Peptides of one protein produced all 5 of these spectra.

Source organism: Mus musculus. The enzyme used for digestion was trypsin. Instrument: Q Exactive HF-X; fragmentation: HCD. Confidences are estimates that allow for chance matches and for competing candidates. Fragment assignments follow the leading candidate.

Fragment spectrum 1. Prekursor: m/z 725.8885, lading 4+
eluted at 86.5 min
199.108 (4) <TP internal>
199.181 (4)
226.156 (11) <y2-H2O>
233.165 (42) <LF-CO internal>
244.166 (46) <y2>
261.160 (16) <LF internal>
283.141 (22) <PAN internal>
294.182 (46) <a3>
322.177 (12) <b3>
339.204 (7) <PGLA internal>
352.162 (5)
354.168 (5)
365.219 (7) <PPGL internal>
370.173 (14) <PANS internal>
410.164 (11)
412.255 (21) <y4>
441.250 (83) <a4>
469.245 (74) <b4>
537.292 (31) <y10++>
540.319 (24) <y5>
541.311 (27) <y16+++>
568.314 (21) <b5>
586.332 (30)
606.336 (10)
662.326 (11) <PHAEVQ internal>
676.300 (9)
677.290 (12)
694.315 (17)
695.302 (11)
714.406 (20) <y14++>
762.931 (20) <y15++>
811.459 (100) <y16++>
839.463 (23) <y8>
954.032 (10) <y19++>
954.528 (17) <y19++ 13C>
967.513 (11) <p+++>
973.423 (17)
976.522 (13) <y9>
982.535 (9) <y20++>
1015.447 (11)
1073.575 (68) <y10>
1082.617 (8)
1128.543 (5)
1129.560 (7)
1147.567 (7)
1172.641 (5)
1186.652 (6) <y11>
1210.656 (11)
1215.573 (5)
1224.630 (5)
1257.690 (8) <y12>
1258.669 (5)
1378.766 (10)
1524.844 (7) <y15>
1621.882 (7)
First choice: [Gln->pyro-Glu]-QPLFVPANSGPSTPPGLALPHAEVQPAPK (confidence 99%)

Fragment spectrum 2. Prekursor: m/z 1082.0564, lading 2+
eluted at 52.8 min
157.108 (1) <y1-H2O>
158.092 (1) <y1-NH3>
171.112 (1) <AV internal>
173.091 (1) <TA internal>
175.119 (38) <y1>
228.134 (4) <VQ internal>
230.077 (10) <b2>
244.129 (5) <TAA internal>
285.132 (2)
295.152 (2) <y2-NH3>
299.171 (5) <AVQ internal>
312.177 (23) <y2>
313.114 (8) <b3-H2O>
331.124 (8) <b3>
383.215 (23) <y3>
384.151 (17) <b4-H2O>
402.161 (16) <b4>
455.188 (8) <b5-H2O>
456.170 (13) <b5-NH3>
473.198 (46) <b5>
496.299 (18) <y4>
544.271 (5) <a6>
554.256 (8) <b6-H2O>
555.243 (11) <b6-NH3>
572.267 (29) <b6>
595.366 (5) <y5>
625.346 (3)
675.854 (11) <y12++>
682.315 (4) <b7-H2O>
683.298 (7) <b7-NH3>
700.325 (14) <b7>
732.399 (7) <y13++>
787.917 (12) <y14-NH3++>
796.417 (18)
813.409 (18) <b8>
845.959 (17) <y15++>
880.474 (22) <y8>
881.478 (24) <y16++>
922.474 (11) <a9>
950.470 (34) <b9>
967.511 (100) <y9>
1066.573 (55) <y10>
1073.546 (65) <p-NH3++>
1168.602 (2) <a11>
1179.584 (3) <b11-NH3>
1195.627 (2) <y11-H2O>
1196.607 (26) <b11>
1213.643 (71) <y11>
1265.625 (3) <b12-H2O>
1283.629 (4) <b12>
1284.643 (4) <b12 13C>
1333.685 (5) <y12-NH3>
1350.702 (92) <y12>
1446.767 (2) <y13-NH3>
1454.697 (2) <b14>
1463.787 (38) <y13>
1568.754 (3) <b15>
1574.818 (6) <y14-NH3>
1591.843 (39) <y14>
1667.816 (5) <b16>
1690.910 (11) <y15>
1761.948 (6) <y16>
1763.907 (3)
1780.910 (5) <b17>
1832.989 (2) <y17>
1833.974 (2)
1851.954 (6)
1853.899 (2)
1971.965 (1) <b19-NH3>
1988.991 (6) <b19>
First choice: NDTAAVQLHFVSGNNVLAHR (confidence 99%)

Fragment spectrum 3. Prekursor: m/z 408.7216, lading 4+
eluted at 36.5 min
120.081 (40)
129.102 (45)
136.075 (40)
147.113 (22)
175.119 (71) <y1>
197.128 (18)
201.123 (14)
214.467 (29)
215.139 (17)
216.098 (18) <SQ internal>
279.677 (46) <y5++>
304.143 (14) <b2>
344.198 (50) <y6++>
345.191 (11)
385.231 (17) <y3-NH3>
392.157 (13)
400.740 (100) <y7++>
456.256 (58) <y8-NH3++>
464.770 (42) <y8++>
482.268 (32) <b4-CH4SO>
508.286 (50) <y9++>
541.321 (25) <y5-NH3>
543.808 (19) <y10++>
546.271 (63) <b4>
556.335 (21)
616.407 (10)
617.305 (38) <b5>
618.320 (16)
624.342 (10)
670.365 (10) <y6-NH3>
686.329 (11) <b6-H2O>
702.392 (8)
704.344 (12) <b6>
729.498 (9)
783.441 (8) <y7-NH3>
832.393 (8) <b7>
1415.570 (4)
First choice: M[Oxidation]RLEASQLEGVARR (confidence 99%)

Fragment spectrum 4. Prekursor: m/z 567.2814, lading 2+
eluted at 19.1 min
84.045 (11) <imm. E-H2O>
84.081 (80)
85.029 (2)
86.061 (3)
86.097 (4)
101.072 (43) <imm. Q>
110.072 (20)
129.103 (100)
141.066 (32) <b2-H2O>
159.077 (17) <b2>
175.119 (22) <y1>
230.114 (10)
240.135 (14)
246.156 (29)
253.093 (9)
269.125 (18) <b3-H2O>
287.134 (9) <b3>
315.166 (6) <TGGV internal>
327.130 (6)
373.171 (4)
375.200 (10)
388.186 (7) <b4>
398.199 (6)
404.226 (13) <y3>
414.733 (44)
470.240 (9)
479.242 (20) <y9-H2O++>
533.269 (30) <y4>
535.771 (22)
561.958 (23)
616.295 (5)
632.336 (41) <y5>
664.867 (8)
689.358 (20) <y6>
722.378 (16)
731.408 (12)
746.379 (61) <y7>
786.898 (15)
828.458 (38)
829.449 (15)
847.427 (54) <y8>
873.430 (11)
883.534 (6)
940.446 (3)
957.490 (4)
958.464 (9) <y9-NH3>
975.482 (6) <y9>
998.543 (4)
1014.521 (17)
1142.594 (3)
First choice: GTQTGGVEQTR (confidence 99%)

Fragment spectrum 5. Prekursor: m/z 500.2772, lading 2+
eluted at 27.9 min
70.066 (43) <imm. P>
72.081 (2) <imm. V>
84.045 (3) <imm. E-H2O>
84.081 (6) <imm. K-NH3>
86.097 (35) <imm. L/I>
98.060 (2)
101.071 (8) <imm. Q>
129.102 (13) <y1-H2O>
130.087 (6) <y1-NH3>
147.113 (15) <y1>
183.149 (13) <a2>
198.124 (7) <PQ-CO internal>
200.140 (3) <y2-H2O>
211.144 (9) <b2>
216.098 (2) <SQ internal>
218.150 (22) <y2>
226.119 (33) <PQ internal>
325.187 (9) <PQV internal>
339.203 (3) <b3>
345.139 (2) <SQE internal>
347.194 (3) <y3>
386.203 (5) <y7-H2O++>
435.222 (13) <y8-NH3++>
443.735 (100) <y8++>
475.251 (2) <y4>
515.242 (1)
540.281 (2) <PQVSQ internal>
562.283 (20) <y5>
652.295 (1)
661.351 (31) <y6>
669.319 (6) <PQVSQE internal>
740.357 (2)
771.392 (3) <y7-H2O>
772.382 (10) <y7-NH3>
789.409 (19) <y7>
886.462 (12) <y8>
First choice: IPQVSQEAK (confidence 99%)

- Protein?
  Msx2-interacting protein (Spen, Q62504).